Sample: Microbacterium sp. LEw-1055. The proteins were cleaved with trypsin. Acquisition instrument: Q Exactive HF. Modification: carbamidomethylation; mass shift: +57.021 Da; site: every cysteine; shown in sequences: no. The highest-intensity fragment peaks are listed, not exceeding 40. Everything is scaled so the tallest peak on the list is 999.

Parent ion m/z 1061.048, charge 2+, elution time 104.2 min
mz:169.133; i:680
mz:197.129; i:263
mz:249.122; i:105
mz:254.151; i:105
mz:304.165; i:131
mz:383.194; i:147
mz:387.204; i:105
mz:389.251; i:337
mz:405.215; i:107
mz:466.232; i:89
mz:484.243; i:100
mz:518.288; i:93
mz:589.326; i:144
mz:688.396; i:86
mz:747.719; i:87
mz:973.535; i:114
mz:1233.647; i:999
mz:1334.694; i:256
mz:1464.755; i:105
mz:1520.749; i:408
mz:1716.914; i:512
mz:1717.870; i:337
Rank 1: VGFTPVGETPYGEVVAETRI
Conf.: 99%
Modified residues: none; Molecular formula: C96H149N23O31; Intensity explained: 88%; Bonds covered: 10 of 19; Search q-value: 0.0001; Measured neutral mass: 2120.081 Da
Interpreted peaks: y3 389.251 | y4 518.288 | y5 589.326 | y6 688.396 | y9 973.535 | y11 1233.647 | y12 1334.694 | y14 1520.749 | y16 1716.914 | b3 304.165 | b4 405.215 | b4-H2O 387.204 | internal-PV-CO 169.133 | internal-PV 197.129 | internal-FT 249.122 | internal-PVG 254.151 | internal-PVGE 383.194 | internal-PVGET 484.243